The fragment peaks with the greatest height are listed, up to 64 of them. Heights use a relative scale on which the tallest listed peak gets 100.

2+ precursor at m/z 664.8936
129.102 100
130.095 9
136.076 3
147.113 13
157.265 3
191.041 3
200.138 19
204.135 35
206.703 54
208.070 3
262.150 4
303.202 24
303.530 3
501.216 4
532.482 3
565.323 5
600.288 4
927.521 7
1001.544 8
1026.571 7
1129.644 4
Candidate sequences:
- AKKEEIEVVVGK (firm, 99%)
Calculated monoisotopic mass: 1327.7711 Da
Precursor mass error: +1.2 ppm
Share of listed intensity explained: 71%
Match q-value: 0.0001
Source protein: NADH oxidase (PF1532, Q8U0Q3)
Organism: Pyrococcus furiosus
Precursor neutral mass: 1327.773 Da
Order not shown by the fragments: A1-K2, E4-V8
Peak labels: y1-H2O 129.102, y1 147.113, b2 200.138, y2 204.135, y3 303.202, internal EEIE 501.216, y10²⁺ 565.323, b8 927.521, y9 1001.544, b9 1026.571, y10 1129.644

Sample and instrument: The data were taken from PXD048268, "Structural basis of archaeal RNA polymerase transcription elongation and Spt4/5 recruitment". Sample from Pyrococcus furiosus. Sample details: material: His-tag affinity eluate from cell lysate; genotype: His-tagged rpoD (RNA polymerase subunit D); treatment: pulldown bait: His-tagged RNA polymerase; time: 12 hours growth; medium: half-strength SME with yeast extract, peptone, pyruvate; setting: 95 °C, anaerobic. Enzyme used for proteolysis: trypsin. The spectra were recorded on Q Exactive HF.